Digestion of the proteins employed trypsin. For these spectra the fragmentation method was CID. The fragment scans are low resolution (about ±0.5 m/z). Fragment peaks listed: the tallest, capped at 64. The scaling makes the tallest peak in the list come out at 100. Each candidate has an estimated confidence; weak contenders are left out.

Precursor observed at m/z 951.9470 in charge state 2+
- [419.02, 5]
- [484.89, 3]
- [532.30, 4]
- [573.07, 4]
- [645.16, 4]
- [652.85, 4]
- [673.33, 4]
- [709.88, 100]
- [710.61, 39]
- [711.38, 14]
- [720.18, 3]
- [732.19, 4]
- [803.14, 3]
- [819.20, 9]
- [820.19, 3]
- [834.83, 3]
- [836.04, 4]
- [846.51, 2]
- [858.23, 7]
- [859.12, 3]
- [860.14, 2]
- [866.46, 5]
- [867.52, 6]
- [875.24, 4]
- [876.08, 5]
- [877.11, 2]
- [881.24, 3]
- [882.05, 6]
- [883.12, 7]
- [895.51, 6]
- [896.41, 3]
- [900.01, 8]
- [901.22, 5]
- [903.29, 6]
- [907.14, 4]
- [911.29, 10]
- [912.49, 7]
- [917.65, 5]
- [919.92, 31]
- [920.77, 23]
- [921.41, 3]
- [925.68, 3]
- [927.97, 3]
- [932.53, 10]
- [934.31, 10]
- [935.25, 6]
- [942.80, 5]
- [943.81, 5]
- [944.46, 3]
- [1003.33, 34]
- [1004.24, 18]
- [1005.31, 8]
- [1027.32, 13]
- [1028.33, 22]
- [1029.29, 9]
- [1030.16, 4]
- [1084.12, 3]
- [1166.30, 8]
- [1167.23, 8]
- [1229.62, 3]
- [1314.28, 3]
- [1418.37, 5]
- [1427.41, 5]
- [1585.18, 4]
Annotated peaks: {"y4": 419.02, "y6 +LL": 645.16, "y7 +S": 732.19, "y8 +S": 819.20, "y10 +PS": 1003.33, "y11 +Y": 1166.30, "y13 +NM(ox)": 1427.41, "b8": 900.01, "b10 +PS": 1084.12, "b6-NH3": 573.07, "b7-NH3": 720.18, "b8-H2O": 882.05, "b8-NH3": 883.12, "parent-H2O++": 942.80, "y8 isotope": 820.19, "y10 isotope": 1004.24}
Peptide: LGM(ox)GTNM(ox)YPSSSLLGQSK, 99%
Chemical formula: C79H131N21O29S2; Calculated mass: 1901.8863 Da; Error: -3.6 ppm; Matched intensity: 22%; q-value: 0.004; Stretches of unproven order: L1-T5, N6-M7, P9-S10, G15-K18